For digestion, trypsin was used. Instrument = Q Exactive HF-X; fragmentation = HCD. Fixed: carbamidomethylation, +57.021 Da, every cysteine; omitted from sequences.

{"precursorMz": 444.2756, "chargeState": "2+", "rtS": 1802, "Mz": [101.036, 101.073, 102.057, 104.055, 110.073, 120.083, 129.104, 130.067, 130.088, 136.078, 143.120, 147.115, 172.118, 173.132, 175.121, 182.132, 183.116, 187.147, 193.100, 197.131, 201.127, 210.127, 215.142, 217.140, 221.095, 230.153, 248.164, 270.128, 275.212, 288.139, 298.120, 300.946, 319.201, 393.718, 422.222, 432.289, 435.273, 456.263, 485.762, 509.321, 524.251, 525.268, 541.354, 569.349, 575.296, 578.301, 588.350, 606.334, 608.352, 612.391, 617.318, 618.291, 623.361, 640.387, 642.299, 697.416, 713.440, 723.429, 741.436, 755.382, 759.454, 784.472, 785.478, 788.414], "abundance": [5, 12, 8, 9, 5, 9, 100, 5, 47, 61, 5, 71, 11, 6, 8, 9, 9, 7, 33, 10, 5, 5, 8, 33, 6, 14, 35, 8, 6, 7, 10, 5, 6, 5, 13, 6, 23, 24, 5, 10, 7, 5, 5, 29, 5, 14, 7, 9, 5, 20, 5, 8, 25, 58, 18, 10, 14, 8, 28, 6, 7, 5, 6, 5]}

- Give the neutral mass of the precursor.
  The value is 886.537 Da, the product of (m/z − 1.00728) and 2.

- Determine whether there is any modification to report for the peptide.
  No, none to report.

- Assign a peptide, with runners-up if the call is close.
  RGIELATK
Chance of being right: 98%

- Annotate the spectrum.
  147.115 -> y1, 248.164 -> y2, 319.201 -> y3, 432.289 -> y4, 456.263 -> b4, 569.349 -> b5, 640.387 -> b6, 741.436 -> b7, 129.104 -> y1-H2O, 130.088 -> y1-NH3, 230.153 -> y2-H2O, 623.361 -> b6-NH3, 723.429 -> b7-H2O, 541.354 -> a5, 612.391 -> a6, 713.440 -> a7, 435.273 -> precursor-H2O 2+, 102.057 -> Imm-E

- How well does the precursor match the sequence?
  theoretical_mz=444.2691; error=+14.7 ppm.

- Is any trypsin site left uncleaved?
  Cleavage was missed after R1, for a total of 1.

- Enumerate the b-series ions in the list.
  b4, b5, b6 and b7.

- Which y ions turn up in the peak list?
  y1, y2, y3 and y4.